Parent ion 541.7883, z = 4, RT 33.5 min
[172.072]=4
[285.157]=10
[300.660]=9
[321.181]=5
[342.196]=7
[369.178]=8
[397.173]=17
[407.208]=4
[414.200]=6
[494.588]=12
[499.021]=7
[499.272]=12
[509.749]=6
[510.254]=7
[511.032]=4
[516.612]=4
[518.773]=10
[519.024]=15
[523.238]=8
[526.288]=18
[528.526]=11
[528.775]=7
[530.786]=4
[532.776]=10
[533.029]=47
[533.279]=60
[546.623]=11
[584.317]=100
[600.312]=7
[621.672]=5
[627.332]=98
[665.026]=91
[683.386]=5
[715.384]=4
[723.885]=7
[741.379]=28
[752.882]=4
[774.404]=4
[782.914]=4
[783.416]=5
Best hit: GNLELRPGATRPGASSPSRPGS - probable, 90%
Mods: none; Elemental formula: C89H150N32O31; Monoisotopic mass: 2163.1145 Da; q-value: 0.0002; Protein: CDK5 regulatory subunit-associated protein 2 (Cdk5rap2, Q8K389); Taxon: Mus musculus; Order not fixed by the main ion series: G1-N2, P7-S16, P17-S22
Explained peaks: [(600.312, "y6"), (300.660, "y6²⁺"), (741.379, "y16²⁺"), (494.588, "y16³⁺"), (546.623, "y17³⁺ +R"), (584.317, "y18³⁺ +L"), (627.332, "y19³⁺ +E"), (665.026, "y20³⁺ +L"), (499.021, "y20⁴⁺"), (172.072, "b2 +GN"), (285.157, "b3 +L"), (414.200, "b4 +E"), (683.386, "b6 +LR"), (342.196, "b6²⁺"), (782.914, "b16²⁺"), (397.173, "b4-NH3"), (510.254, "b5-NH3"), (774.404, "b16-NH3²⁺"), (499.272, "y20⁴⁺ iso1"), (783.416, "b16²⁺ iso1")]

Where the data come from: In terms of species, the sample is from Mus musculus. Sample details: strain: mouse embryonic stem cells; material: nuclear extract; treatment: DSSO cross-linking; extract: anti-ARID1A immunoprecipitation, high-pH reversed-phase fractionated. Proteins were subjected to digestion with trypsin. MS/MS on Orbitrap Fusion Lumos, fragmentation by CID.